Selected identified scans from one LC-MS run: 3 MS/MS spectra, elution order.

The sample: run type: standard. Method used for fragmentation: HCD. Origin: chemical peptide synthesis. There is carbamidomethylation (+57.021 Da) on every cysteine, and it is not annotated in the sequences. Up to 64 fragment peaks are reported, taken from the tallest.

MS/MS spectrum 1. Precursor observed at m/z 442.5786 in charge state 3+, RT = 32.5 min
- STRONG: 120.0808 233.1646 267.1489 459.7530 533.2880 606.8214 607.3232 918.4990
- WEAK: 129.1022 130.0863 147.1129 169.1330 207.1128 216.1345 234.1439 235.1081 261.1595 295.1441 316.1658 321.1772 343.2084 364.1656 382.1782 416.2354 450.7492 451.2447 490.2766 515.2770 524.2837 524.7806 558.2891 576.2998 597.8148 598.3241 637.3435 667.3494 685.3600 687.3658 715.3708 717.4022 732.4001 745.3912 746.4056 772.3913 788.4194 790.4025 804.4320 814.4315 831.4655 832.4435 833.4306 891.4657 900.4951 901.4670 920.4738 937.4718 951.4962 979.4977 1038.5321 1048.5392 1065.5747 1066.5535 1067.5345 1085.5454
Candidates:
* IFFSVRPGTSSK (99%)
Calculated monoisotopic mass: 1324.7139 Da
Precursor error: +0.0 ppm
Peaks accounted for:
120.0808	imm(F)
129.1022	y1-H2O
130.0863	y1-NH3
147.1129	y1
207.1128	internal FS-CO
216.1345	y2-H2O
233.1646	a2
234.1439	y2
235.1081	internal FS
261.1595	b2
267.1489	internal FF-CO
295.1441	internal FF
321.1772	y3
343.2084	internal SVR
364.1656	internal FFS-H2O
382.1782	internal FFS
416.2354	y8++
450.7492	y9-H2O++
451.2447	y9-NH3++
459.7530	y9++
490.2766	internal FSVR
524.2837	y10-H2O++
524.7806	y10-NH3++
533.2880	y10++
558.2891	y6-H2O
576.2998	y6
597.8148	y11-H2O++
606.8214	y11++
607.3232	y11++ isotope
715.3708	y7-NH3
732.4001	y7
814.4315	y8-NH3
831.4655	y8
900.4951	y9-H2O
901.4670	y9-NH3
918.4990	y9
1048.5392	y10-NH3
1065.5747	y10

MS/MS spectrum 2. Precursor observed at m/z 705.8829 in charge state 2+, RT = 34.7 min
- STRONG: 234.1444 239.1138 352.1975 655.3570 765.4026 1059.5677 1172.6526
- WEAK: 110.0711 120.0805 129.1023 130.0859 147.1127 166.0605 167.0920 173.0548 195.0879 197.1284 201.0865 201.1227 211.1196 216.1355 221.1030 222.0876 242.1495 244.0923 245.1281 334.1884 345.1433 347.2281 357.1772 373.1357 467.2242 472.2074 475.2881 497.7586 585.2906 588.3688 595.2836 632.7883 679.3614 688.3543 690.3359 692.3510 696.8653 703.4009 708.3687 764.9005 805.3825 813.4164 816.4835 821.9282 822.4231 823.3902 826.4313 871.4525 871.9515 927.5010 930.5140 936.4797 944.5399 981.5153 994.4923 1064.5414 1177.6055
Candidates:
* THLDQLDLQISK (99%)
Calculated monoisotopic mass: 1409.7514 Da
Precursor error: -0.1 ppm
Peaks accounted for:
110.0711	imm(H)
129.1023	y1-H2O
130.0859	y1-NH3
147.1127	y1
201.1227	internal IS
211.1196	a2
216.1355	y2-H2O
221.1030	b2-H2O
234.1444	y2
239.1138	b2
242.1495	internal QL
244.0923	internal DQ
334.1884	b3-H2O
347.2281	y3
352.1975	b3
357.1772	internal LDQ
467.2242	b4
472.2074	internal DQLD
475.2881	y4
588.3688	y5
595.2836	b5
655.3570	y11++
703.4009	y6
708.3687	b6
805.3825	b7-H2O
816.4835	y7
823.3902	b7
936.4797	b8
944.5399	y8
1059.5677	y9
1064.5414	b9
1172.6526	y10

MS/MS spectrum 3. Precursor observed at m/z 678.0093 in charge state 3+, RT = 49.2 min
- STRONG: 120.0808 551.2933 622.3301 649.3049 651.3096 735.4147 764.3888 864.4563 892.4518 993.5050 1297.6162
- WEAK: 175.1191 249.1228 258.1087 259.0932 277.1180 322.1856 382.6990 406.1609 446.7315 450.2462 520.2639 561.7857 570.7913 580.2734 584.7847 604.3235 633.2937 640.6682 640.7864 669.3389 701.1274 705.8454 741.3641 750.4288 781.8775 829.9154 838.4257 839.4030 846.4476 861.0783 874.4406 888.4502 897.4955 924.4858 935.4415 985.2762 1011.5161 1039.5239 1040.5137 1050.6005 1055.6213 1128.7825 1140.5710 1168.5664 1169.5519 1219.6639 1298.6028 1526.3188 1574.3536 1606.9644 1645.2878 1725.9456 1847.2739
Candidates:
* EEHLAALQFEEIATQFR (99%)
Calculated monoisotopic mass: 2031.0062 Da
Precursor error: -0.0 ppm
Peaks accounted for:
120.0808	imm(F)
175.1191	y1
249.1228	internal FE-CO
259.0932	b2
277.1180	internal FE
322.1856	y2
382.6990	b7++
406.1609	internal FEE
446.7315	b8++
450.2462	y3
520.2639	b9++
551.2933	y4
561.7857	y9-H2O++
570.7913	y9++
580.2734	b5
584.7847	b10++
604.3235	y5-H2O
622.3301	y5
633.2937	b6-H2O
640.7864	b11-NH3++
649.3049	b11++
651.3096	b6
705.8454	b12++
735.4147	y6
741.3641	b13++
764.3888	b7
846.4476	y7-H2O
864.4563	y7
874.4406	b8-H2O
892.4518	b8
993.5050	y8
1039.5239	b9
1140.5710	y9
1168.5664	b10
1297.6162	b11